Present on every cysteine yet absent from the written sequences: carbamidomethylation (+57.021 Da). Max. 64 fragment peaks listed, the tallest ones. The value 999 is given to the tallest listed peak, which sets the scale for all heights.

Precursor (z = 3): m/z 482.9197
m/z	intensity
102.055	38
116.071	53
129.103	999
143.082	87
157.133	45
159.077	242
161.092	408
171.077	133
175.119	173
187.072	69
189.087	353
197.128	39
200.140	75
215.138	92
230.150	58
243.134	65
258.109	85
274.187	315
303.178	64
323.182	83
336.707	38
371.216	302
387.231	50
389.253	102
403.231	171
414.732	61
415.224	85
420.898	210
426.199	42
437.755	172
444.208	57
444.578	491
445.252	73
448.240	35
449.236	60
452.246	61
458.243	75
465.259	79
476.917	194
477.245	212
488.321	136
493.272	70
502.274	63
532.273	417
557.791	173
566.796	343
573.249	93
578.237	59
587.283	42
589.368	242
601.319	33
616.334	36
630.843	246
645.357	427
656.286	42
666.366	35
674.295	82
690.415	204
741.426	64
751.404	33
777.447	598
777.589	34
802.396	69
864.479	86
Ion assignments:
102.055	E immonium
159.077	a(2)
175.119	y(1)
187.072	b(2)
200.140	int(AK)
215.138	int(LE-CO)
230.150	int(TK)
243.134	int(LE)
274.187	y(2)
323.182	y(5)++
387.231	y(6)++
403.231	y(3)
420.898	y(10)+++
426.199	b(4)-H2O
437.755	y(7)++
444.208	b(4)
444.578	y(11)+++
449.236	b(8)-H2O++
458.243	b(8)++
476.917	prec-H2O+++
477.245	prec-NH3+++
493.272	y(8)-H2O++
502.274	y(8)++
532.273	y(4)
557.791	y(9)-H2O++
566.796	y(9)++
573.249	b(5)
587.283	b(10)++
630.843	y(10)++
645.357	y(5)
656.286	b(6)-H2O
666.366	y(11)++
674.295	b(6)
802.396	b(7)
Rank 1: DAKEETKLEEVR [very strong]
Modifications: none | Chemical formula: C60H103N17O24 | Matched intensity: 52% | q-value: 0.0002 | Organism: Pristionchus pacificus | Observed mass: 1445.737 Da | Residues whose order the peaks leave open: none

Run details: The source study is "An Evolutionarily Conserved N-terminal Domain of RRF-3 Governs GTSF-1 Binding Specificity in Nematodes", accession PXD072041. Species listed for the study: Caenorhabditis briggsae and Pristionchus pacificus. Experimental condition: material: whole animals (gravid adults); genotype: wild type; treatment: IgG control (rabbit IgG); time: adult; extract: immunoprecipitation. Protease used: trypsin. The peptide ions were fragmented by HCD; the mass spectrometer was Q Exactive Plus.